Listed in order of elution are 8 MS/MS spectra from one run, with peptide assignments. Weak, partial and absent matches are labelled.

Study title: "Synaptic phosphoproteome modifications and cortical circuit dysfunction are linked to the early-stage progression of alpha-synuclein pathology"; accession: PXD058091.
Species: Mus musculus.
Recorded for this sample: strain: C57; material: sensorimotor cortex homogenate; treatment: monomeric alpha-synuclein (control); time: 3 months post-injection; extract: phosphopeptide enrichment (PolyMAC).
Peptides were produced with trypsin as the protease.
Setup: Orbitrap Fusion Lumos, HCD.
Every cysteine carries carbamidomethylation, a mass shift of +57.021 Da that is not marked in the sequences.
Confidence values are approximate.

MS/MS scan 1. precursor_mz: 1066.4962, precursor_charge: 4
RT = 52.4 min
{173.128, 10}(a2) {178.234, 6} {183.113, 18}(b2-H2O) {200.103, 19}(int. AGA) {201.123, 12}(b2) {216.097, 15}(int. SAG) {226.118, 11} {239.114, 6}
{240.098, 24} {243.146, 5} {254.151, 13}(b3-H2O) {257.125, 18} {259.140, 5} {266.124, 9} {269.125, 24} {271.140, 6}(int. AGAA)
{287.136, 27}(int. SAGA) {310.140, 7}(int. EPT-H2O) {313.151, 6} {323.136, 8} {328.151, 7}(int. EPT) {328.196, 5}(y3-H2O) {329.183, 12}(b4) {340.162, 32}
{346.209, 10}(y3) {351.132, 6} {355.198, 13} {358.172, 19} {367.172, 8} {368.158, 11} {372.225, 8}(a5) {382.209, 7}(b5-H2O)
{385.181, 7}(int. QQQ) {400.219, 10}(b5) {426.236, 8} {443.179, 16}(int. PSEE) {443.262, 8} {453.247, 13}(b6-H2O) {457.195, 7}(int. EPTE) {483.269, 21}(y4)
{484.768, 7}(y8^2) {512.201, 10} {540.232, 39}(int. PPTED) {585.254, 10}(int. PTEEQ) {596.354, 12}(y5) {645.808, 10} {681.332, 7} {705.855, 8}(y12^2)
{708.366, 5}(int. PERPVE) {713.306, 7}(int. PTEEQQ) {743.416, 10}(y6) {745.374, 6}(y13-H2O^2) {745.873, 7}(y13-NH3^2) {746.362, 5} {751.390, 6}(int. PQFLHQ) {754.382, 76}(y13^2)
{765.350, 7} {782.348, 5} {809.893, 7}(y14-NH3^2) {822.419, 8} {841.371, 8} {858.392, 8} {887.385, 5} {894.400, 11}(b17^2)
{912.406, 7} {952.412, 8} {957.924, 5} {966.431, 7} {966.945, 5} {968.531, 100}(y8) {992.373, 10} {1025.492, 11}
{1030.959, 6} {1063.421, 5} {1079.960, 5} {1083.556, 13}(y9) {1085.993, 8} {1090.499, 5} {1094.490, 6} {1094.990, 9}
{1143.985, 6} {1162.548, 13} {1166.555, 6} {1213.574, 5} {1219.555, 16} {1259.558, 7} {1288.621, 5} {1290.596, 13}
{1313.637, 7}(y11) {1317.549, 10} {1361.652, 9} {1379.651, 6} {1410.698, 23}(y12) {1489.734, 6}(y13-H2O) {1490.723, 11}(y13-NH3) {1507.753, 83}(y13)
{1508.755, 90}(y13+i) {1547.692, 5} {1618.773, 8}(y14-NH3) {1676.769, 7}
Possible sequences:
1) LSAGAAPSEES(ph)PERPVEPTEEQQQQPPTEDPQFLHQAK - 70%
2) LSAGAAPS(ph)EESPERPVEPTEEQQQQPPTEDPQFLHQAK - 15%
The peaks do not settle the modification site.

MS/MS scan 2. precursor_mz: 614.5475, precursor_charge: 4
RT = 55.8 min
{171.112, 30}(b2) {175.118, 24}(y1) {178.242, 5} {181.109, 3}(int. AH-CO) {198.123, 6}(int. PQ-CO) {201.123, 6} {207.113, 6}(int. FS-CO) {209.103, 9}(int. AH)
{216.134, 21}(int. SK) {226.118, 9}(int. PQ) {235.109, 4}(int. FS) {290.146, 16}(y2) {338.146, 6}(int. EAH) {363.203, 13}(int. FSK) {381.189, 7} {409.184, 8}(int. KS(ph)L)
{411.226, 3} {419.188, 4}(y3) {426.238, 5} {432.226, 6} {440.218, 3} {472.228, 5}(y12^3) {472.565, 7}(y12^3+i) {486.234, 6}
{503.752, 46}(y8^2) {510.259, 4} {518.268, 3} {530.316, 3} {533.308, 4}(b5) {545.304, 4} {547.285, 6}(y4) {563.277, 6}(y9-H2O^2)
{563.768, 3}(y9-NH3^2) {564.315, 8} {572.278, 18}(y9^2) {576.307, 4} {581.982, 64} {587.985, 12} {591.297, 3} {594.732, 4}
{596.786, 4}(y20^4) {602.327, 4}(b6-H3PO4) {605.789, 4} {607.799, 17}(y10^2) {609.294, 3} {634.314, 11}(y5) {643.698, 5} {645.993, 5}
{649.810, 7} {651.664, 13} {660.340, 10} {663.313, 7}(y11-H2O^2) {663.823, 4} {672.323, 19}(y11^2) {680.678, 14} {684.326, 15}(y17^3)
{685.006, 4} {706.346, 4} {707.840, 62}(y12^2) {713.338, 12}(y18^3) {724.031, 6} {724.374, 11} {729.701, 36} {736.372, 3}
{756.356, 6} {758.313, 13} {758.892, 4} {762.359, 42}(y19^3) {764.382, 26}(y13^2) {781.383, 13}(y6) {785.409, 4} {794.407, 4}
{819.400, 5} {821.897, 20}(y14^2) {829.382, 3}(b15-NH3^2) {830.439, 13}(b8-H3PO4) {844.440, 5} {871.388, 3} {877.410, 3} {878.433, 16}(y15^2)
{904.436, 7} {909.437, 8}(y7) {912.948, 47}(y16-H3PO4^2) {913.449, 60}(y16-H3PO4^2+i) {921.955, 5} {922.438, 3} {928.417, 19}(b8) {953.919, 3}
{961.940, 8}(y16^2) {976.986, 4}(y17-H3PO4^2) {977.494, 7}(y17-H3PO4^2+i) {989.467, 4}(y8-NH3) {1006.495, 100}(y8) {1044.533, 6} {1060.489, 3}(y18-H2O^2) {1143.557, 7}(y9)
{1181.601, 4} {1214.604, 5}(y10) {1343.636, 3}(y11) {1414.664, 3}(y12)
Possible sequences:
1) AVFSKS(ph)LDIAEAHPQFSKEDR - 98%

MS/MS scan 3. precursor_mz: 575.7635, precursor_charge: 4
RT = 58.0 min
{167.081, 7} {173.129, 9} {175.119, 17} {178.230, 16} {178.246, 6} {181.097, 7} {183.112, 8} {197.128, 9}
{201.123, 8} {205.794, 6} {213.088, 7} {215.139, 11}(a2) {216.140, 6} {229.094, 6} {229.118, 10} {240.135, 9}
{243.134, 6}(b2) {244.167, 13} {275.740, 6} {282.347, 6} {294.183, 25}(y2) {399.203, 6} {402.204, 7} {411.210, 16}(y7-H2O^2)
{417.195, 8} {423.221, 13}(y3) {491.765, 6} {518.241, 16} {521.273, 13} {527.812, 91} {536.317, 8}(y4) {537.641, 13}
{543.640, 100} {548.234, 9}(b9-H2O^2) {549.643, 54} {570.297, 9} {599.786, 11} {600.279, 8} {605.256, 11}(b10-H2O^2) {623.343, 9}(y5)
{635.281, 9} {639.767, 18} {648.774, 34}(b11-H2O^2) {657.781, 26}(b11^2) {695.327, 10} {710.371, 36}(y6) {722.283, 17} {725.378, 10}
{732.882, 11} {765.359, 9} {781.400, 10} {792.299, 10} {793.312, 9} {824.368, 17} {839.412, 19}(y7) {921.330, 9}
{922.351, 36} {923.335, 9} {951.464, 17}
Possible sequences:
1) ELSHS(ph)PPRENSFESSLEFK - 70%
2) ELS(ph)HSPPRENSFESSLEFK - 10%
3) ELSHSPPRENS(ph)FESSLEFK - 5%
The peaks do not settle the modification site.

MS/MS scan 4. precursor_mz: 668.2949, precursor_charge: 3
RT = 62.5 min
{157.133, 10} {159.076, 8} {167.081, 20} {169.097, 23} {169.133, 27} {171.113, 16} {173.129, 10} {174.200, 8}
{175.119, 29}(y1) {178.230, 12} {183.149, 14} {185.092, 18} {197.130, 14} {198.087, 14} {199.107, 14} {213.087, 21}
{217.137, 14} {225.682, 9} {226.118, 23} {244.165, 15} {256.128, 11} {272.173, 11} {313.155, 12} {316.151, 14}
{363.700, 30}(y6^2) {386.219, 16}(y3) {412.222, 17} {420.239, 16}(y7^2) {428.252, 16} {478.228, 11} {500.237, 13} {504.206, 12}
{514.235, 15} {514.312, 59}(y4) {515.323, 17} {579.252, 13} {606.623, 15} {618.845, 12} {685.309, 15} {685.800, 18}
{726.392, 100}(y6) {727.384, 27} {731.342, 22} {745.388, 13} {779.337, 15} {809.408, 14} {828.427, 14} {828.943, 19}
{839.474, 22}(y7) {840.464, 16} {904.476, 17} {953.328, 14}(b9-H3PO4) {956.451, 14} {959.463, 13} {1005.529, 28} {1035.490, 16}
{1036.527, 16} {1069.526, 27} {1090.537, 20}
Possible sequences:
1) S(ph)DSCSDFTAILPDKPNR - 35%
2) SDS(ph)CSDFTAILPDKPNR - 20%
3) SDSCS(ph)DFTAILPDKPNR - 15%
4) SDSCSDFT(ph)AILPDKPNR - 15%
The peaks do not settle the modification site.

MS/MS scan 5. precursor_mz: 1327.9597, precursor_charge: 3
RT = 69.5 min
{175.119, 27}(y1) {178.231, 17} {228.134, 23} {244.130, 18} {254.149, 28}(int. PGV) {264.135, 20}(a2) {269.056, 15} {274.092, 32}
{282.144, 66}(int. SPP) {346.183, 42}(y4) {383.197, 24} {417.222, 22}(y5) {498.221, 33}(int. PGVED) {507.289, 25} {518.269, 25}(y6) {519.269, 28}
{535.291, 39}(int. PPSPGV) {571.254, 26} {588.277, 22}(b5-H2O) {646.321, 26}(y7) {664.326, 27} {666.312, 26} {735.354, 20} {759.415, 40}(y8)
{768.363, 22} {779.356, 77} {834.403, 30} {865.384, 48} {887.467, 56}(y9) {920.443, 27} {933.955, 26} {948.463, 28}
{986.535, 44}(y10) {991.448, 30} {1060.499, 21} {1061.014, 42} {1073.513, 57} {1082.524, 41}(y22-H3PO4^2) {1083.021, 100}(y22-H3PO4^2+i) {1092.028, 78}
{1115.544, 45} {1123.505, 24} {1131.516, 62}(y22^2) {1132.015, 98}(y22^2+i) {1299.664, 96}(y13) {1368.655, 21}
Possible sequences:
1) QYLNSPPSPGVEDPAPAPPSPGVCTS(ph)PSEVQLQTAGGGR - 75%
2) QYLNSPPSPGVEDPAPAPPSPGVCT(ph)SPSEVQLQTAGGGR - 10%
3) QYLNSPPSPGVEDPAPAPPS(ph)PGVCTSPSEVQLQTAGGGR - 5%
The peaks do not settle the modification site.

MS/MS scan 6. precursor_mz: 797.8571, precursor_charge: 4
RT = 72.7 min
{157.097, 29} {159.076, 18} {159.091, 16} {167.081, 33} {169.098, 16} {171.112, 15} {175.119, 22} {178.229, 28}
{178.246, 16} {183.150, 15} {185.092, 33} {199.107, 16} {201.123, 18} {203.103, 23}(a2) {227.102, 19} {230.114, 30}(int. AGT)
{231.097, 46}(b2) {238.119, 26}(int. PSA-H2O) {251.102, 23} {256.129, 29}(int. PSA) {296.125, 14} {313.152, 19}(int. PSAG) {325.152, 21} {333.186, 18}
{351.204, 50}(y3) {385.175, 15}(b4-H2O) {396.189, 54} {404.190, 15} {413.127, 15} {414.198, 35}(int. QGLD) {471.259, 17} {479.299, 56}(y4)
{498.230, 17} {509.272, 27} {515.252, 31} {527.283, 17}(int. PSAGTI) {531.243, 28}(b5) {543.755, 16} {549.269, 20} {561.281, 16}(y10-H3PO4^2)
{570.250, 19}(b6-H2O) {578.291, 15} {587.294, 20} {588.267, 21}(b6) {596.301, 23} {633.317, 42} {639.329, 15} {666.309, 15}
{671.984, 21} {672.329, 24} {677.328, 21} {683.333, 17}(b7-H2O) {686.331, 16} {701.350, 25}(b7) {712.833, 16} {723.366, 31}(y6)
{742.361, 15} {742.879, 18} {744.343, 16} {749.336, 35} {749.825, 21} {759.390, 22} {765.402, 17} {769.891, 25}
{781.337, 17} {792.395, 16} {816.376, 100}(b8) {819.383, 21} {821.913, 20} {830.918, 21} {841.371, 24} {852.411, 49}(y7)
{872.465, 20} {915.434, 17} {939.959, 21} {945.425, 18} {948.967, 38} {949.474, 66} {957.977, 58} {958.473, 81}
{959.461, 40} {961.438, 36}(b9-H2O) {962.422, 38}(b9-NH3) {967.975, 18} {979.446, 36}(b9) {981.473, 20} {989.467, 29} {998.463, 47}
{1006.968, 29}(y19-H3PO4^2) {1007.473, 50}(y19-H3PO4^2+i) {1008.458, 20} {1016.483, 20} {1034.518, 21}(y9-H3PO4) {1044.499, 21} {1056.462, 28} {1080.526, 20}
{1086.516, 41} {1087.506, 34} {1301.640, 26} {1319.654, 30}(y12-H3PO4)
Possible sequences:
1) TEATQGLDYVPSAGTIS(ph)PTSS(ph)LEEDKGFK - 45%
2) TEATQGLDYVPS(ph)AGTISPTSS(ph)LEEDKGFK - 15%
3) TEATQGLDYVPSAGT(ph)ISPTSS(ph)LEEDKGFK - 15%
4) TEATQGLDYVPSAGTIS(ph)PTS(ph)SLEEDKGFK - 10%
The peaks do not settle the modification site.

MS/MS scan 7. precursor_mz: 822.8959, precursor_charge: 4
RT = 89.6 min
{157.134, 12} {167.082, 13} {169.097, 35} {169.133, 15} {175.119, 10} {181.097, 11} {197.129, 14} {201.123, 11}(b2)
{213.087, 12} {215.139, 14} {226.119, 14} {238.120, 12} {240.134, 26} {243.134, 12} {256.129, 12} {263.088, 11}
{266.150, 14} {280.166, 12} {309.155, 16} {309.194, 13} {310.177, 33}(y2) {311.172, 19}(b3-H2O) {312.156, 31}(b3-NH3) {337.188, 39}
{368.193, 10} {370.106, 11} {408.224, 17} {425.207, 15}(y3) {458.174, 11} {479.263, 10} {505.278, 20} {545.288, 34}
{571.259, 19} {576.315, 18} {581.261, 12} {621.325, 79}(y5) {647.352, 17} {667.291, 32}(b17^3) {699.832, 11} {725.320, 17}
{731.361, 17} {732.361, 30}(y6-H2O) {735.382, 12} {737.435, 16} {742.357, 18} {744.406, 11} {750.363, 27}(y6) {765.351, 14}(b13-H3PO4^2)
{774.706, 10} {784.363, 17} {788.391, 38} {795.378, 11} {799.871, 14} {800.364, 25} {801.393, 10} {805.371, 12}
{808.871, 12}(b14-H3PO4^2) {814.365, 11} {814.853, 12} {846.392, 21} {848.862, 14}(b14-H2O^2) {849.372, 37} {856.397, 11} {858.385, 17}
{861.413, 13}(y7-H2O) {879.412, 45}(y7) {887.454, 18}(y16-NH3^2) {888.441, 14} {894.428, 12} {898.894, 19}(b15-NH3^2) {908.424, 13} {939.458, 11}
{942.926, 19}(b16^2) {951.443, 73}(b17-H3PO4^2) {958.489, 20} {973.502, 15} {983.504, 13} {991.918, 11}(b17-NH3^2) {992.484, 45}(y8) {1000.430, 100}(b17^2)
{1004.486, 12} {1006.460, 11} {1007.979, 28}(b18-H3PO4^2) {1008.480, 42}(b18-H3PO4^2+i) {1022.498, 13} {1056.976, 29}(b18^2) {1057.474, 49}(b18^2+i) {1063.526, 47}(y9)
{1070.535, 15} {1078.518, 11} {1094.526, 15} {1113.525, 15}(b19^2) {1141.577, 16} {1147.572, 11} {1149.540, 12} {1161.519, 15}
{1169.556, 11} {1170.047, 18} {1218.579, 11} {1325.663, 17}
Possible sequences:
1) VTQREHS(ph)NEHVTESVADLLALEEPVDYK - 35%
2) VTQREHSNEHVT(ph)ESVADLLALEEPVDYK - 35%
3) VTQREHSNEHVTES(ph)VADLLALEEPVDYK - 15%
The peaks do not settle the modification site.

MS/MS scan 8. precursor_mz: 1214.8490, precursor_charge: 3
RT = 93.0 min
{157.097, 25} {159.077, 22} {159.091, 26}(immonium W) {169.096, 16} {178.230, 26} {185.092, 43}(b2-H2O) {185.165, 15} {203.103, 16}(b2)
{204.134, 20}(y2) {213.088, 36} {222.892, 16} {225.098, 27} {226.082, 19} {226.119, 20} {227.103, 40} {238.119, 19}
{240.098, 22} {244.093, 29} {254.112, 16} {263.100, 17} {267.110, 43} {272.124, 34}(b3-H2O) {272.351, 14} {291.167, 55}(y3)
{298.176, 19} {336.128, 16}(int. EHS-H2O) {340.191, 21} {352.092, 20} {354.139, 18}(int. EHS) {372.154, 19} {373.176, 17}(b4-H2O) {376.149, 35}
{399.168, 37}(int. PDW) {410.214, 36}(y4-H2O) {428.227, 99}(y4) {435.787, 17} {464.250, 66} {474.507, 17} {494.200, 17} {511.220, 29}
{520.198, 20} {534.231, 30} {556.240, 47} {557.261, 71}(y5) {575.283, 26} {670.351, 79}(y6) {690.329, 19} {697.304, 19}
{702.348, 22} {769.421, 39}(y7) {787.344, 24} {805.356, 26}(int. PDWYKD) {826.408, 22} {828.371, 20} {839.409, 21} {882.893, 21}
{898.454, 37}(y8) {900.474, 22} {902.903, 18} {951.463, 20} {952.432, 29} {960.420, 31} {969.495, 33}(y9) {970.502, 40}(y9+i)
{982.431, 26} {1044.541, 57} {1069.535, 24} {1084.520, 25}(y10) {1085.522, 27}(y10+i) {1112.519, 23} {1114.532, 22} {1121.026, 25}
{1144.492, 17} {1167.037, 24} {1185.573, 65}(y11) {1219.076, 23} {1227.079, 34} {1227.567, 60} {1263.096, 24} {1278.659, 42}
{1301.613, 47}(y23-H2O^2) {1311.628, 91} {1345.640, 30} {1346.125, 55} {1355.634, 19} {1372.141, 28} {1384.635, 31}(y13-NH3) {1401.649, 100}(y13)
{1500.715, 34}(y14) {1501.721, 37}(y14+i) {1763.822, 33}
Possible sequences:
1) TTSTSNPS(ph)S(ph)PAPDWYKDFVTDTDAEVLEHSGK - 25%
2) TTS(ph)TSNPSS(ph)PAPDWYKDFVTDTDAEVLEHSGK - 20%
3) TTSTS(ph)NPSS(ph)PAPDWYKDFVTDTDAEVLEHSGK - 10%
4) TTS(ph)TSNPS(ph)SPAPDWYKDFVTDTDAEVLEHSGK - 5%
The peaks do not settle the modification site.